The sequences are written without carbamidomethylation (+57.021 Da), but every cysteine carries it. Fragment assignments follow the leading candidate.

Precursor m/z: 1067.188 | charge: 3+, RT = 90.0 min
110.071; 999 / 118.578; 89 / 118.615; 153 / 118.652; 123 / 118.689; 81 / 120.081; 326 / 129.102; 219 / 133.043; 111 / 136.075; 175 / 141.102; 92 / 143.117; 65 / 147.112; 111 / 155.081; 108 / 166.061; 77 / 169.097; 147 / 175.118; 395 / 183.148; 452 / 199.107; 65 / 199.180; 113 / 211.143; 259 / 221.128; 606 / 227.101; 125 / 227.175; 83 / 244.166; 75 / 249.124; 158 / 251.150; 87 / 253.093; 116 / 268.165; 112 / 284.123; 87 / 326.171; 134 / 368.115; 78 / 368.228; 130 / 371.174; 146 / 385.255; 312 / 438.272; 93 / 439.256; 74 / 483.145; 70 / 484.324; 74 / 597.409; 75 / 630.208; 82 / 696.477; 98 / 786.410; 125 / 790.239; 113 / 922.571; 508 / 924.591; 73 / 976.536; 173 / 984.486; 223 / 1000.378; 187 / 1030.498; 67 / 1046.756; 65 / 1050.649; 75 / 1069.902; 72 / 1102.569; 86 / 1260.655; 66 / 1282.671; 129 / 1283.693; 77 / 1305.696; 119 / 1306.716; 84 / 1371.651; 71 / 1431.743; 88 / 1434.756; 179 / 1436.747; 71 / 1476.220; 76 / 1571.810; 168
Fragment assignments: 175.12 y1+ +R | 385.26 y3+ +PI | 484.32 y4+ +V | 597.41 y5+ +L | 696.48 y6+ +V | 922.57 y8+ +PE | 1305.70 y12+ | 1434.76 y13+ +E | 1571.81 y14+ +H | 786.41 y14++ | 976.54 y18++ | 1102.57 y20++ +HD | 1476.22 y26++ | 984.49 y26+++ | 249.12 b2+ +TF | 368.23 y3-NH3+ | 221.13 a2+ | 141.10 PA-CO internal | 169.10 PA internal | 183.15 PL-CO internal | 199.11 PE-CO internal | 211.14 PL internal | 227.10 PE internal | 251.15 IH internal | 253.09 DH internal | 268.17 PAV internal | 284.12 DPA internal | 326.17 PEV internal | 371.17 PLC internal | 439.26 PEVL internal | 483.15 DDHD internal | 110.07 imm(H) | 120.08 imm(F) | 133.04 imm(C(cam))
Putative peptide: TFPLCFDDHDPAVIHEN(-17.03)ASQPEVLVPIR
Conf.: 30%
Also possible: TFPLCFDDHDPAVIHENASQ(-17.03)PEVLVPIR (10%)
The peaks do not settle the modification site.
Precursor neutral mass: 3198.542 Da

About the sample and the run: Taxonomy: Homo sapiens. Recorded for this sample: strain: Expi293F; material: purified recombinant PBAF complex bound to acetylated nucleosome; treatment: DSS cross-linking with ADP-BeF3. The proteins had been digested by trypsin. Instrument = Q Exactive; fragmentation = HCD.